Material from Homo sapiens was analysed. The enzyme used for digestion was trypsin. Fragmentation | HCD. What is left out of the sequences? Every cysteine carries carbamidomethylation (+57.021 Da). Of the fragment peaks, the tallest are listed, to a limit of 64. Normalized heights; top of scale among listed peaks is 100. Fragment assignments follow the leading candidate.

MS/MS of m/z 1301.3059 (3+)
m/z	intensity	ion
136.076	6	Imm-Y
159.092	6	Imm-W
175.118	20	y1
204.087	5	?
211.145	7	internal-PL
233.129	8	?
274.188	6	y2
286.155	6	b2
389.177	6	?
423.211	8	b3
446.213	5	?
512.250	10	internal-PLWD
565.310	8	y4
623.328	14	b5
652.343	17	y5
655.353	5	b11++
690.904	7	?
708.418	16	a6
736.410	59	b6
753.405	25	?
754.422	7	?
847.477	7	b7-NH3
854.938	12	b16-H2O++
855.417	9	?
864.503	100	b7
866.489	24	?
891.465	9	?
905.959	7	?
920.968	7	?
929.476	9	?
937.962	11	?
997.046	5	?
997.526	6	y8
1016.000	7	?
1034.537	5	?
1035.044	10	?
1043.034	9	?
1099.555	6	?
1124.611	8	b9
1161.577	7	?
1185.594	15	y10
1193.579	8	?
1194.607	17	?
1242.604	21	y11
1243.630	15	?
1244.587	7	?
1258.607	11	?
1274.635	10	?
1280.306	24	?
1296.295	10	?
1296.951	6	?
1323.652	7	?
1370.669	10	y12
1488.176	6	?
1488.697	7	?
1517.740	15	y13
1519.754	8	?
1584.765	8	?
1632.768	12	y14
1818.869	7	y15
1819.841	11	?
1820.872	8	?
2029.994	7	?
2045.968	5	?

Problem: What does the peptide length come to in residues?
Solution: Its length is 34 residues.

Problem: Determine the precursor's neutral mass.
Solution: 3900.896 Da, obtained as 3 × (m/z − 1.00728).

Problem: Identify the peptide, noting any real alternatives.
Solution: {"REHSLIKPYQGVGSSSM[Oxidation]PLWDFQGSTMLTSQYVR": "fairly confident"}

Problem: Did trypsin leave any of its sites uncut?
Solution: Cleavage was missed after R1, for a total of 1.

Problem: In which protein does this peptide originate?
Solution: Vesicular integral-membrane protein VIP36 (LMAN2, Q12907), residues 56 to 89.

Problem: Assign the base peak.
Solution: The ion at m/z 864.503 is b7, corresponding to the first 7 residues (REHSLIK), charge 1+.